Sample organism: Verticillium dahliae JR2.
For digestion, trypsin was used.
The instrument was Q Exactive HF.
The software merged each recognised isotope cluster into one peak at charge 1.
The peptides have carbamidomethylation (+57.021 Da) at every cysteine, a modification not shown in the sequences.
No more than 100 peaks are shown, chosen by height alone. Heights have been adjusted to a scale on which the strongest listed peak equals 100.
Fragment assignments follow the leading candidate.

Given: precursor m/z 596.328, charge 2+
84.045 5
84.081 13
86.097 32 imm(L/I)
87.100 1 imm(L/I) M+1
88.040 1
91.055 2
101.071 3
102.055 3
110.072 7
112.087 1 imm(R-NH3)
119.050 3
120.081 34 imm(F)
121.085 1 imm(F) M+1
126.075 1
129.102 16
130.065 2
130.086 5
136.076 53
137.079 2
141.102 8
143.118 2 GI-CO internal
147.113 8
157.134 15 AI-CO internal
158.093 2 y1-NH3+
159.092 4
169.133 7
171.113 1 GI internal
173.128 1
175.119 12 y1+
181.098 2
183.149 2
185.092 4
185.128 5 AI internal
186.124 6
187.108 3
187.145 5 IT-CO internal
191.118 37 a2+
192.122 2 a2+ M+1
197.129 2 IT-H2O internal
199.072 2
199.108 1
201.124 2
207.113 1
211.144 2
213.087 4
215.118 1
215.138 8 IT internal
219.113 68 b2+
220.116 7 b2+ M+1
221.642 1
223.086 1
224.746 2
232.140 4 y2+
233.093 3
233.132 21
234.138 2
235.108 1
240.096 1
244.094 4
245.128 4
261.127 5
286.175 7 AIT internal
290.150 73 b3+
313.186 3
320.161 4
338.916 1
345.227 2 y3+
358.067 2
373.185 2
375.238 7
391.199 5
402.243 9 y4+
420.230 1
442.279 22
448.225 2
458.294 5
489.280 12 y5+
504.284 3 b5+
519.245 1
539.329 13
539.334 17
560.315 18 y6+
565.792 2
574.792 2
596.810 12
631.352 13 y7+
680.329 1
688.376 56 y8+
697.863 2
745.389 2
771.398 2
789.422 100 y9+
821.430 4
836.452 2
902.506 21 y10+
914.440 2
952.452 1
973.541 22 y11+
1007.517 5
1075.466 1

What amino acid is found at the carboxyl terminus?
Residue: arginine (R).

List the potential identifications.
AFAITGAASGIGR, 0.99

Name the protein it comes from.
3-oxoacyl-[acyl-carrier-protein] reductase (BJF96_g6472, A0A2J8D608), residues 8 to 20.

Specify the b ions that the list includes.
b2, b3 and b5.

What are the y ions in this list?
y1, y2, y3, y4, y5, y6, y7, y8, y9, y10 and y11.